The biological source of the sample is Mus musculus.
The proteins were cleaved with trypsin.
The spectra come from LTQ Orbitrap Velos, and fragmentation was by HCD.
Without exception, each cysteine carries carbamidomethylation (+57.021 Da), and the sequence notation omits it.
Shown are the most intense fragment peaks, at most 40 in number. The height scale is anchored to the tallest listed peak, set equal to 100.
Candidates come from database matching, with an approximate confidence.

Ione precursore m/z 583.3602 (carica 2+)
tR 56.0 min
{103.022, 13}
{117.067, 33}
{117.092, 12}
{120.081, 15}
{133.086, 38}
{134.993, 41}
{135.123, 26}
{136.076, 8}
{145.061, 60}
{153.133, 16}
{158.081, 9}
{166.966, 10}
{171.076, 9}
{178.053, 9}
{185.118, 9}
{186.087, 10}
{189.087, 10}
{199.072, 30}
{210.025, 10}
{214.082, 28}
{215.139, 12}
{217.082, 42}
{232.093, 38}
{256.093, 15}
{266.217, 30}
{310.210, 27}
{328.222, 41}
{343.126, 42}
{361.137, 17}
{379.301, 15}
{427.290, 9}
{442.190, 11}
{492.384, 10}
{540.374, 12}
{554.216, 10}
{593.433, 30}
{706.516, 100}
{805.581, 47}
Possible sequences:
1. SGSEVLTLLLK(+6) 0.99
Mods: a heavy SILAC label on K11
Chemical formula: C46[13C]6H94N12O17
Precursor error: -0.2 ppm
Share of listed intensity explained: 75%
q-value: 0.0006
Protein: Telomere-associated protein RIF1 (Rif1, Q6PR54)
Residues: 518-528
Observed mass: 1164.706 Da
Assignments: y1+ (153.13), y2+ (266.22), y3+ (379.30), y4+ (492.38), y5+ (593.43), y6+ (706.52), y7+ (805.58), b2+ (145.06), b3+ (232.09), b4+ (361.14), y1-H2O+ (135.12), b3-H2O+ (214.08), b4-H2O+ (343.13), b5-H2O+ (442.19), a2+ (117.07), internal-SE-CO (189.09), internal-SE-H2O (199.07), internal-LT (215.14), internal-SE (217.08), internal-LTL-H2O (310.21), internal-LTL (328.22), internal-VLTL (427.29)